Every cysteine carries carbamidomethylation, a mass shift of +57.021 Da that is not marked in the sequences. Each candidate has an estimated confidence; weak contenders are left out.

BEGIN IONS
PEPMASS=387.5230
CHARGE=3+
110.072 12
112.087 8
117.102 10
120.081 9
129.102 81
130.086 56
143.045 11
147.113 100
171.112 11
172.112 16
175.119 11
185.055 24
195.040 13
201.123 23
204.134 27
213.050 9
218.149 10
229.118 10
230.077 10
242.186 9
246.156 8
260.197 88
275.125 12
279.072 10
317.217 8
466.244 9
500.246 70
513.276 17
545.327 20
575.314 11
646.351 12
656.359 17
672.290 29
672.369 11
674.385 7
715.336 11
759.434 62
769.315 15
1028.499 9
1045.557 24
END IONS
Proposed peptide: DNGDLRDDLK (confident, 99%)
Formula: C46H77N15O20
Mass error: +0.2 ppm
Matched intensity: 63%
Protein: Eukaryotic translation initiation factor 5A-2 isoform X1 (eif5a2, A0AC58GMW1)
Protein positions: 105-114
Species: Danio rerio
Measured neutral mass: 1159.547 Da
Stretches of unproven order: D1-N2, G3-D4, R6-D8
Assignments:
112.087: R-NH3 immonium
129.102: y1-H2O
130.086: y1-NH3
147.113: y1
201.123: internal DL-CO
213.050: b2-NH3
229.118: internal DL
230.077: b2
242.186: y2-H2O
260.197: y2
466.244: y8++
500.246: internal DLRD
646.351: y5
759.434: y6
769.315: b7-NH3
1028.499: y9-NH3

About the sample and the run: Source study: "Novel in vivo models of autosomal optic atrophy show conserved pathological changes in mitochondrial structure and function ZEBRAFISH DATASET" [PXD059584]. Material from Danio rerio was analysed. Experimental condition: material: larval heads. The peptides come from proteins digested with trypsin. Spectrometer: Q Exactive. The peak lists were processed by MaxQuant, which moves fragments of known charge to their 1+ m/z.